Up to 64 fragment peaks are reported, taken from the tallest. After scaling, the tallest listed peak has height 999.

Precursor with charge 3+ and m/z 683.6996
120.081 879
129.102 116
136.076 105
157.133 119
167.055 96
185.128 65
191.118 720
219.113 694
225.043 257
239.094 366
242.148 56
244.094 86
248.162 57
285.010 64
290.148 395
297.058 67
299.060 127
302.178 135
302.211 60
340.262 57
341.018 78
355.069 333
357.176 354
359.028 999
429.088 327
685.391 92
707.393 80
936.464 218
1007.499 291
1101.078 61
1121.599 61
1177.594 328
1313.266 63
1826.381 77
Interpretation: AFAILQDIGLAGGDETTTKK (good)
Modified residues: none | Molecular formula: C90H149N23O31 | Theoretical neutral mass: 2048.0790 Da | Matched intensity: 56% | Bonds covered: 6 of 19 | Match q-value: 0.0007 | Source protein: Trigger factor C-terminal domain-containing protein (PTTT1_LOCUS6190, A0A8J9RZG7) | Position in protein: 327-346 | Taxon: Phaeodactylum tricornutum | Measured neutral mass: 2048.077 Da
Matched peaks: 120.081 [Imm-F], 191.118 [a(2)], 219.113 [b(2)], 290.148 [b(3)], 357.176 [LQD internal], 1177.594 [y(12)], 1007.499 [y(10)], 936.464 [y(9)], 157.133 [AI-CO internal], 129.102 [y(1)-H2O], 244.094 [QD internal], 707.393 [y(6)], 185.128 [AI internal], 242.148 [LQ internal]

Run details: The sample originates from Phaeodactylum tricornutum. Experimental condition: strain: Pt1 CCMP2561; material: cells; time: 7 days. Cleaved with trypsin. MS instrument: Q Exactive HF | fragmentation: HCD.